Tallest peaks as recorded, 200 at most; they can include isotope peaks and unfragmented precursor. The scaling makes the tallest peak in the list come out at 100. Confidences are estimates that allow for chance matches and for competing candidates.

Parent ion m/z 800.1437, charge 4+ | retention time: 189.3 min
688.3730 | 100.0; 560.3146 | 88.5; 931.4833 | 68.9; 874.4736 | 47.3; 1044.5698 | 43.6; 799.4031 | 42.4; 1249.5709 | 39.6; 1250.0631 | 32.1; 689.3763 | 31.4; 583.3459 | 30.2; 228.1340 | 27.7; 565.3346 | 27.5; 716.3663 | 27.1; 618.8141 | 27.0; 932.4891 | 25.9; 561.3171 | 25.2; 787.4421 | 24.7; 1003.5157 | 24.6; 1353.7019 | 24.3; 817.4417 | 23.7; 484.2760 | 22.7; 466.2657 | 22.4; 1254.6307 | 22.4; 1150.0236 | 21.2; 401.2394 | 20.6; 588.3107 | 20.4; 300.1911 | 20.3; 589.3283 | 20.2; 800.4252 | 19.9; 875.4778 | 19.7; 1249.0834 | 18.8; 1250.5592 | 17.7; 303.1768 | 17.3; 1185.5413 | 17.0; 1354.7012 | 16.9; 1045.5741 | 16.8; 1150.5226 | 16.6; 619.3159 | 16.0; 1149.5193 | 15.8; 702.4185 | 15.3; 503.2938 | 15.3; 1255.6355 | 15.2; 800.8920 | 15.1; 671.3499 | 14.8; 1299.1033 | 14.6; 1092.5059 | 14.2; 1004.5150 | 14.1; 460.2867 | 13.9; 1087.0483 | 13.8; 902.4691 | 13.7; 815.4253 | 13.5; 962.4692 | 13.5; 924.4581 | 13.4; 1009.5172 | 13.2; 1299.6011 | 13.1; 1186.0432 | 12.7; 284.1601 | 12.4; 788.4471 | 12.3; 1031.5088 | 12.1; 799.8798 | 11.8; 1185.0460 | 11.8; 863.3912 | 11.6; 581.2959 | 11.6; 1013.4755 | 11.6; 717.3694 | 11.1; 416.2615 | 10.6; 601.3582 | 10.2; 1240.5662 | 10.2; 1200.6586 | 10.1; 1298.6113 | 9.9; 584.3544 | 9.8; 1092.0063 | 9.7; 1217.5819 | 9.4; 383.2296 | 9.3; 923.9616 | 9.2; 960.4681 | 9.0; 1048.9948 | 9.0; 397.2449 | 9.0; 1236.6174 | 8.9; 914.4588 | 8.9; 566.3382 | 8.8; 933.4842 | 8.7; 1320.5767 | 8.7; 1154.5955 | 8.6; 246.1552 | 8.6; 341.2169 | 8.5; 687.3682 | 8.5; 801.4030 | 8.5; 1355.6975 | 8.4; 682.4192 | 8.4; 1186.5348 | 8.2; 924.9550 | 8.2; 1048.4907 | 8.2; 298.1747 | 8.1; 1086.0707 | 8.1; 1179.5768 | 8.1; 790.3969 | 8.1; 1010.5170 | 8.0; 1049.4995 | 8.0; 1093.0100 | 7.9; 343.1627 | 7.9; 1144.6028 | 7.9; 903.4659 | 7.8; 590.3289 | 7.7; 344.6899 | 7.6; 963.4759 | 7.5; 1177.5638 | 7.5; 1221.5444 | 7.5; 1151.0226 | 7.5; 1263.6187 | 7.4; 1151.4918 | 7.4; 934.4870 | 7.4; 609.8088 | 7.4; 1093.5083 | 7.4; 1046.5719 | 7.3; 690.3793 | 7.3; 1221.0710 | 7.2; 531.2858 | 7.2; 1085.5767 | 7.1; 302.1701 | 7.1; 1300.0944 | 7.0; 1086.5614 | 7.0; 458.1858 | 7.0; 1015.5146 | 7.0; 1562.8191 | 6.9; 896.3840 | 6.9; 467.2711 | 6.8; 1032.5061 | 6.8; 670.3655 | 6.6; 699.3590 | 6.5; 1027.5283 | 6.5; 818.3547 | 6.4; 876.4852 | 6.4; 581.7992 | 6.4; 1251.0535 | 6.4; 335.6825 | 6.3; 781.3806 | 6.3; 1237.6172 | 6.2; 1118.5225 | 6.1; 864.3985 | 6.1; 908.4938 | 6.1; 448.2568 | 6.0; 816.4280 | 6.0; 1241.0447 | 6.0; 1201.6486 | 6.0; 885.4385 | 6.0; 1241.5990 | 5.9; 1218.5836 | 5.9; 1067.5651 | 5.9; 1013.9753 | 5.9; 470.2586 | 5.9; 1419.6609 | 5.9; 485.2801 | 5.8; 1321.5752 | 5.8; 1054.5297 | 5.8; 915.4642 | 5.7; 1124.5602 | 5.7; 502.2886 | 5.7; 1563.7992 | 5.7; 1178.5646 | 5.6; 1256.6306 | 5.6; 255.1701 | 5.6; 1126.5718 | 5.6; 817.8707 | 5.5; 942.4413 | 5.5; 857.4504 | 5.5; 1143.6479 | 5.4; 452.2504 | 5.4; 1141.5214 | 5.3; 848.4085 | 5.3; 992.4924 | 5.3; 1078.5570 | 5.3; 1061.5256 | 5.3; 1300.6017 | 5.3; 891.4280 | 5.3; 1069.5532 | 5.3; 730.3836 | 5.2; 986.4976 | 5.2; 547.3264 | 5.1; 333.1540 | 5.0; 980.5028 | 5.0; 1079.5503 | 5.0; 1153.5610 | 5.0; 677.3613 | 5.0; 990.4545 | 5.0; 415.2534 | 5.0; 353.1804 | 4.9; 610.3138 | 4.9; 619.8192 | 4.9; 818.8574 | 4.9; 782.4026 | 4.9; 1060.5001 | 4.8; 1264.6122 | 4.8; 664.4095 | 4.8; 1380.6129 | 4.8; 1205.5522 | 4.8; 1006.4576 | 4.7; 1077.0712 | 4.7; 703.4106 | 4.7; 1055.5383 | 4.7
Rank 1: SVITTVVGAADSASRFPSASDM(ox)ES(fo)VQGSIQR
Reliability: 0.30
Next best: SVITTVVGAADSASRFPSAS(fo)DM(ox)ESVQGSIQR [0.25]; SVITTVVGAADSASRFPS(fo)ASDM(ox)ESVQGSIQR [0.25]; SVITTVVGAADSAS(fo)RFPSASDM(ox)ESVQGSIQR [0.05]
The doubt is over which residue is modified.
Neutral mass: 3196.546 Da
Fragment ions, assuming the first:
303.18  y2
416.26  y3
503.29  y4
560.31  y5
688.37  y6
344.69  y6²⁺
787.44  y7
902.47  y8
1031.51  y9
1380.61  y12
818.35  y15²⁺
1013.48  y18²⁺
1092.51  y20²⁺
1221.07  y23²⁺
1249.57  y24²⁺
300.19  b3
401.24  b4
502.29  b5
601.36  b6
1562.82  b16
485.28  y4-H2O
670.37  y6-H2O
671.35  y6-NH3
335.68  y6-H2O²⁺
885.44  y8-NH3
1060.50  y20-CH4SO²⁺
1240.57  y24-H2O²⁺
1241.04  y24-NH3²⁺
383.23  b4-H2O
484.28  b5-H2O
583.35  b6-H2O
682.42  b7-H2O
1154.60  b13-H2O
228.13  VGA internal
284.16  TTV-H2O internal
302.17  TTV internal
343.16  S(fo)VQ internal
415.25  VITT internal
458.19  PSASD internal
561.32  y5 iso1
584.35  b6-H2O iso1
689.38  y6 iso1
690.38  y6 iso2
788.45  y7 iso1
818.86  y15²⁺ iso1
903.47  y8 iso1
1013.98  y18²⁺ iso1
1032.51  y9 iso1
1093.01  y20²⁺ iso1
1093.51  y20²⁺ iso2
1250.06  y24²⁺ iso1
1250.56  y24²⁺ iso2
1251.05  y24²⁺ iso3

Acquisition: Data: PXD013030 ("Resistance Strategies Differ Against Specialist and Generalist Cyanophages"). The sample: organism: Synechococcus; treatment: uninfected. The peptides come from proteins digested with trypsin. For these measurements the instrument was Q Exactive and fragmentation was done by HCD.